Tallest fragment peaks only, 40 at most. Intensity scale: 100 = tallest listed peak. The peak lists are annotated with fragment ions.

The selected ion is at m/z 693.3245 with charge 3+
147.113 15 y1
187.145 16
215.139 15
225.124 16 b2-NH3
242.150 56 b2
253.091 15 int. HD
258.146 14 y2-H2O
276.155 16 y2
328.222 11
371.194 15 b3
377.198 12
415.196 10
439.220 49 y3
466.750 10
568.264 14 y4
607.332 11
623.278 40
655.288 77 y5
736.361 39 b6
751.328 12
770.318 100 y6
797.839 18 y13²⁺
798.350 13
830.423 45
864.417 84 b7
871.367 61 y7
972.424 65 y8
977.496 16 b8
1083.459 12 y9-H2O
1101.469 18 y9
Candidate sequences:
  IQEIHDQLETTN(+0.98)SEYEK [confident]
PTMs: deamidation on N12; Chemical formula: C88H136N22O36; Precursor error: +1.4 ppm; Matched intensity: 78%; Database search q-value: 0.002; Protein: 60 kDa heat shock protein, mitochondrial (hspd1.L, A0A1L8EX90); Residues: 371-387

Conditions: Sampled organism(s): Xenopus laevis. Digestion of the proteins employed trypsin. Which instrument? Q Exactive Plus.